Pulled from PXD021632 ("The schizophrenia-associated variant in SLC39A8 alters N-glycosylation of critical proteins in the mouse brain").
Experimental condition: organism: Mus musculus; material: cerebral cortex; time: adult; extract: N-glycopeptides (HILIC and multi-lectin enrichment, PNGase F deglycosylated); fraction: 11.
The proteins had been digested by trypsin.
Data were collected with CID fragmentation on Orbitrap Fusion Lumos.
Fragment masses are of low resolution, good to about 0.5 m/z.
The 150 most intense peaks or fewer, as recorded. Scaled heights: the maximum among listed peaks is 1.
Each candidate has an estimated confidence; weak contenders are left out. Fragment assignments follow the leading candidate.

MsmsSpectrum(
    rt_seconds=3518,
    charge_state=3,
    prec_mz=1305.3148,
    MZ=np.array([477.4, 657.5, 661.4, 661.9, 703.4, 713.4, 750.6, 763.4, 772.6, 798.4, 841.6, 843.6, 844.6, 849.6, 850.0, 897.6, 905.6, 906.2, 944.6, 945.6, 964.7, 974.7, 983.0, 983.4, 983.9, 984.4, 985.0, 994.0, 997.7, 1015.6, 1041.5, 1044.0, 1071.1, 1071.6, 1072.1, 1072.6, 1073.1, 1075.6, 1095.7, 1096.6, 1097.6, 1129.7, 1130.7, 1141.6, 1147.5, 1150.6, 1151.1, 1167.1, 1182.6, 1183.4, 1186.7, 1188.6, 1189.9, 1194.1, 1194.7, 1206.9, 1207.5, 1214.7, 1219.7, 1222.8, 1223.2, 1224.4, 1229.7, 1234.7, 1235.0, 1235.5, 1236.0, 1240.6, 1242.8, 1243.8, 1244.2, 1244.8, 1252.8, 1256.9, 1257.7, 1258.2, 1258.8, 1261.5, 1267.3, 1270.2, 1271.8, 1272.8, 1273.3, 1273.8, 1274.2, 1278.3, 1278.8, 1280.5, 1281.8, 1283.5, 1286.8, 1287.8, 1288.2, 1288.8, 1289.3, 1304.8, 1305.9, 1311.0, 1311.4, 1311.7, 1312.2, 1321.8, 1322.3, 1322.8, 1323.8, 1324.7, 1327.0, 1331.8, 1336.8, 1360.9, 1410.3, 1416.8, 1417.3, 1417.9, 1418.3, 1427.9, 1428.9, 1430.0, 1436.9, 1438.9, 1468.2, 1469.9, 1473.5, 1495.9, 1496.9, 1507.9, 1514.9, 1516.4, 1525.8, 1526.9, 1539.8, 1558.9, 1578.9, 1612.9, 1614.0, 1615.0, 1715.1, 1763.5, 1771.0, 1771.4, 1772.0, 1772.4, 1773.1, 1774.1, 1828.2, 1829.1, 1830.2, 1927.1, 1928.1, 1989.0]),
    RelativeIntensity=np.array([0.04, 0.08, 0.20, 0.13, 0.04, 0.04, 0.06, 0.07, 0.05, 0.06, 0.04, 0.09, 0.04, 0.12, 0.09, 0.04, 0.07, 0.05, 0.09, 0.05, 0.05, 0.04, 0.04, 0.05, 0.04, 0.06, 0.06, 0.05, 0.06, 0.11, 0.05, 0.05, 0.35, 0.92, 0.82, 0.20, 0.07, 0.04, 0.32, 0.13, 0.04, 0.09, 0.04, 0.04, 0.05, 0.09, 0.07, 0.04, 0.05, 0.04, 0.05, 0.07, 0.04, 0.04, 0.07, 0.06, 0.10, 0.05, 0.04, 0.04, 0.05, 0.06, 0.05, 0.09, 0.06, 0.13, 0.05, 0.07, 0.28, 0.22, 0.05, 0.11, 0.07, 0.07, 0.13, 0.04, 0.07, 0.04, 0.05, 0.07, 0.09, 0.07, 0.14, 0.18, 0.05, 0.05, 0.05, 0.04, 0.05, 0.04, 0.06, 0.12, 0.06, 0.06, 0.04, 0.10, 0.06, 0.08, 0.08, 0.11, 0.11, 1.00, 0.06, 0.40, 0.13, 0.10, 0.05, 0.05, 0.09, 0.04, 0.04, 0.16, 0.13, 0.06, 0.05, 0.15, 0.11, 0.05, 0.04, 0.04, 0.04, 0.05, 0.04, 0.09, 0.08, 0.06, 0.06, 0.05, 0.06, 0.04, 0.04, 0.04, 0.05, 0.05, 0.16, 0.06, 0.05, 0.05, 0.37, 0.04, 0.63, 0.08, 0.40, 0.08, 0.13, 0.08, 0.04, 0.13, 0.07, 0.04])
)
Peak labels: 477.4 y2+ +TK(+229.16), 750.6 y4+ +SW, 897.6 y5+ +M(+15.99), 1095.7 y7+ +PT, 1321.8 y9+ +PE, 661.4 y9++, 1525.8 y11+ +GF, 1150.6 y18++, 657.5 b4+, 772.6 b5+ +N(+0.98), 843.6 b6+ +A, 944.6 b7+ +T, 1015.6 b8+ +A, 1129.7 b9+ +N, 1242.8 b10+ +L, 1427.9 b12+ +GQ, 1514.9 b13+ +S, 1614.0 b14+ +V, 1715.1 b15+ +T, 1828.2 b16+ +L, 1927.1 b17+ +V, 1194.7 b21++, 1223.2 b22++ +G, 1234.7 y20-H2O++, 1281.8 b11-H2O+, 1287.8 b23-H2O++, 1271.8 a11+, 844.6 b6+ isotope, 945.6 b7+ isotope, 1096.6 y7+ isotope, 1130.7 b9+ isotope, 1428.9 b12+ isotope, 1526.9 y11+ isotope, 1615.0 b14+ isotope, 1829.1 b16+ isotope, 1928.1 b17+ isotope
Candidate sequences:
1. (+229.16)-QSIVN(+0.98)ATANLGQSVTLVC(+57.02)DADGFPEPTM(+15.99)SWTK(+229.16) picked at isotope +1	90%
Modified residues: a TMT 6/10/11-plex tag on the N-terminus, deamidation on N5, carbamidomethylation on C18, oxidation on M28 and a TMT 6/10/11-plex tag on K32 | Chemical formula: C164[13C]8H272N40[15N]2O57S2 | Explained intensity: 28% | Backbone bonds with an ion: 20 of 31 | Order not fixed by the main ion series: Q1-V4, G11-Q12, C18-D21, P24-E25, P26-T27, S29-W30, T31-K32